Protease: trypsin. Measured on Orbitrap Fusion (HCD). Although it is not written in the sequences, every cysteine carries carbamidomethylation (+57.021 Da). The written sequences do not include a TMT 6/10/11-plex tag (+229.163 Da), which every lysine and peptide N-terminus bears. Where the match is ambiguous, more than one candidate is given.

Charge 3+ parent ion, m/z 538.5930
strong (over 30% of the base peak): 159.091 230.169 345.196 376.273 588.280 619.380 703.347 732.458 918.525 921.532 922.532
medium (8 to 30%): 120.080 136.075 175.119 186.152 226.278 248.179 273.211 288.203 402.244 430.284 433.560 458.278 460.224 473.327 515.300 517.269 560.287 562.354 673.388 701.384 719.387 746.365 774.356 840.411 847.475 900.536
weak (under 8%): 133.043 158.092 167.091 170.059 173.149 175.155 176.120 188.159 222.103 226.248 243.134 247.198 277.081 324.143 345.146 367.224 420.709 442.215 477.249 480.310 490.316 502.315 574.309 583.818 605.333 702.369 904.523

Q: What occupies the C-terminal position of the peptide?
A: Arginine, symbol R.

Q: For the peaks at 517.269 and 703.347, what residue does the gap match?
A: A residue mass of 186.079, that of tryptophan (W), matches the observed gap of 186.078.

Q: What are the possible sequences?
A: N[+0.9840]DQWHWDNIR (confidence 99%)

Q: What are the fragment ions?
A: 158.092 y1-NH3, 159.091 immonium W, 175.119 y1, 176.120 y1+i, 230.169 cleaved tag, 288.203 y2, 345.196 b1, 402.244 y3, 420.709 y6^2, 442.215 b2-H2O, 460.224 b2, 517.269 y4, 560.287 a3, 588.280 b3, 703.347 y5, 746.365 a4, 774.356 b4, 840.411 y6

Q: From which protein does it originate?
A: Rho-associated protein kinase 2 (ROCK2, O75116), residues 356 to 365.

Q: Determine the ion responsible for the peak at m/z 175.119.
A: The peak at m/z 175.119 is y1: the last residue (R), charge 1+.